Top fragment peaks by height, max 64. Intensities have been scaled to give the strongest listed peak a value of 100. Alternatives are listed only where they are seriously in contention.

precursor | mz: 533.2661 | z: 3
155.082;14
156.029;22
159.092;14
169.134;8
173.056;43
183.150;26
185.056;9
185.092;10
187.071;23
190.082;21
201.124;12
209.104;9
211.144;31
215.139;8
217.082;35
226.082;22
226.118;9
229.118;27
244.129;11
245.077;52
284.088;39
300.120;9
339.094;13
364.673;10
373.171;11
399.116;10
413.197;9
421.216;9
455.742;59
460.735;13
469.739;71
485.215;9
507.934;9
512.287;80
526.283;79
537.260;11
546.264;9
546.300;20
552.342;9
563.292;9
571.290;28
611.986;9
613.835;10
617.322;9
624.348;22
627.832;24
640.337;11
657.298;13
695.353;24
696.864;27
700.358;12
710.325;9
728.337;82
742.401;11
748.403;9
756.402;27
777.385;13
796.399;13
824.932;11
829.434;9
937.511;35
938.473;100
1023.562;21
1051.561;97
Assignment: DKEFHAPLIIDENG
How sure: 0.99
Calculated monoisotopic mass: 1596.7784 Da
Mass error: -1.2 ppm
Share of listed intensity explained: 41%
Species: Mus musculus
Observed mass: 1596.776 Da
Ion assignments: 173.06: y2-17; 190.08: y2; 226.12: b2-18; 244.13: b2; 364.67: b6^2; 373.17: b3; 413.20: b7^2; 460.74: b8-18^2; 469.74: b8^2; 485.22: internal-EFHA; 526.28: b9^2; 552.34: internal-PLIID; 640.34: b11^2; 657.30: b5; 710.33: b6-18; 728.34: b6; 938.47: b8; 1023.56: a9; 1051.56: b9

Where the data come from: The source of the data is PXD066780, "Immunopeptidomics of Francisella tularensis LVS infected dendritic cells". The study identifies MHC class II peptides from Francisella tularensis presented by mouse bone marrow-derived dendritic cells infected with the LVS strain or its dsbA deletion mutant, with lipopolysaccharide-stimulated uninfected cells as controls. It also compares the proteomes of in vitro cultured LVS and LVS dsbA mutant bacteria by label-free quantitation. MHC-II (I-Ab) complexes were immunoprecipitated with Y-3P antibody, acid-eluted and cleaned by SCX and C18 solid-phase extraction. Bacterial pellets were lysed in SDC and digested with Lys-C/trypsin. Nano-LC C18 reversed phase with positive-mode HCD DDA on a Q Exactive. The samples were not digested with a protease. Which instrument? Q Exactive.